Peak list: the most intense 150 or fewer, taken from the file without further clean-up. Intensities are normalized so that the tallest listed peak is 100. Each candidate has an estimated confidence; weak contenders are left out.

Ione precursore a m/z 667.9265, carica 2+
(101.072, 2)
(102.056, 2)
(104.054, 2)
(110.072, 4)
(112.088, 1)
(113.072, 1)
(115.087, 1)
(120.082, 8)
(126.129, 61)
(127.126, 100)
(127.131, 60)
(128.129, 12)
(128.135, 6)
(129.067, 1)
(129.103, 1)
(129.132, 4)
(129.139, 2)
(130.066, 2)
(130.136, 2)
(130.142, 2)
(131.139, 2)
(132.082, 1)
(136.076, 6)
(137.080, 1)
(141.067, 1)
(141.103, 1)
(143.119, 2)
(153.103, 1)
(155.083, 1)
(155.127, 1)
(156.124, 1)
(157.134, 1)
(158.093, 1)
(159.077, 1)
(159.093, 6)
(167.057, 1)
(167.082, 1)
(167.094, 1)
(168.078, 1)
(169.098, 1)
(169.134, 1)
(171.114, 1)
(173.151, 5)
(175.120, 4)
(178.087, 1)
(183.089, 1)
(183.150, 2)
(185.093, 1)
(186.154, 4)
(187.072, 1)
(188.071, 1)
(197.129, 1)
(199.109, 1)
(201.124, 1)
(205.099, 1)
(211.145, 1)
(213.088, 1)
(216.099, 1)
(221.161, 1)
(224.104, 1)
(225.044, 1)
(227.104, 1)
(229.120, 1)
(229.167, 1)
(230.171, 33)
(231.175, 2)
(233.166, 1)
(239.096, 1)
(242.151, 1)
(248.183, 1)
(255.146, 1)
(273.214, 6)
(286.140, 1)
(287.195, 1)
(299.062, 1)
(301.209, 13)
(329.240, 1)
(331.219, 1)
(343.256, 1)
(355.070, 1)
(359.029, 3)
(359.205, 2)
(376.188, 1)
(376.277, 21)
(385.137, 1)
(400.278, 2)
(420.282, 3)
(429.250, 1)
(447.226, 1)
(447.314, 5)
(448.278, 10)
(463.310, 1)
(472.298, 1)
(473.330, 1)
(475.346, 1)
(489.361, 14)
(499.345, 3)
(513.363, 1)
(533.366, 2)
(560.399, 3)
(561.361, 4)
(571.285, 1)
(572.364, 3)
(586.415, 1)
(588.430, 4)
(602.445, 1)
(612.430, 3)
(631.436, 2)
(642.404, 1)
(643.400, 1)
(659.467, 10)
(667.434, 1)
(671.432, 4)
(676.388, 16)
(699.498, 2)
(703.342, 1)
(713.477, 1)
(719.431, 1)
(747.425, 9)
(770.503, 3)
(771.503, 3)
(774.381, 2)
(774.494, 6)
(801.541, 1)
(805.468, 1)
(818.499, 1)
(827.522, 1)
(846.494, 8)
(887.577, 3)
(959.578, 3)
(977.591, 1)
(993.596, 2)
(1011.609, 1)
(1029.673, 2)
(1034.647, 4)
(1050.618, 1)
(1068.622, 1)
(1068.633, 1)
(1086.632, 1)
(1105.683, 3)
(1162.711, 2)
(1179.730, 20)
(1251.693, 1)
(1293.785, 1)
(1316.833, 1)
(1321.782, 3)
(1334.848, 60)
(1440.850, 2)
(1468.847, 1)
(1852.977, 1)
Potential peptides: {"(+229.16)-AFIDAVLK(+229.16)": "99%"}
Modified residues: a TMT 6/10/11-plex tag on the N-terminus and a TMT 6/10/11-plex tag on K8; Molecular formula: C58[13C]8H109N11[15N]2O15; Calculated mass: 1333.8375 Da; Precursor error: +0.7 ppm; Bonds covered: 7 of 7; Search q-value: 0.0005; Protein match: Elongation factor G (H16_B1911, Q0JZY1); Position in protein: 574-581; Protein's organism: Cupriavidus necator; Neutral mass: 1333.838 Da; Order taken from the database: none
Peak assignments:
| m/z | ion |
|---|---|
| 127.13 | reporter ion |
| 126.13 | reporter ion |
| 1334.85 | p |
| 127.13 | reporter ion |
| 230.17 | cleaved tag |
| 376.28 | y1 |
| 676.39 | b4 |
| 489.36 | y2 |
| 301.21 | b1 |
| 128.13 | reporter ion |
| 659.47 | y4 |
| 448.28 | b2 |
| 747.43 | b5 |
| 846.49 | b6 |
| 120.08 | Imm-F |
| 774.49 | y5 |
| 273.21 | a1 |
| 128.14 | reporter ion |
| 129.13 | reporter ion |
| 1034.65 | y7 |
| 561.36 | b3 |
| 588.43 | y3 |
| 420.28 | a2 |
| 887.58 | y6 |
| 959.58 | b7 |
| 129.14 | reporter ion |
| 131.14 | reporter ion |
| 130.14 | reporter ion |
| 130.14 | reporter ion |
| 533.37 | a3 |
| 231.18 | cleaved tag isotope |
| 818.50 | a6 |
| 447.23 | FIDA internal |
| 286.14 | DAV internal |
| 376.19 | FID internal |
| 719.43 | a5 |

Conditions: The origin of the sample is Cupriavidus necator H16. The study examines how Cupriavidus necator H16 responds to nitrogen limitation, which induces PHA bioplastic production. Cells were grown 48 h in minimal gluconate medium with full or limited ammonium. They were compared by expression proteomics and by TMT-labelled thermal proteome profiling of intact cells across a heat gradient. Conditions of this sample: strain: H16; material: cells. Protein digestion was performed with trypsin. Tandem mass spectra were obtained on Q Exactive. Where isotope peaks gave a fragment's charge, it was converted to its singly charged m/z.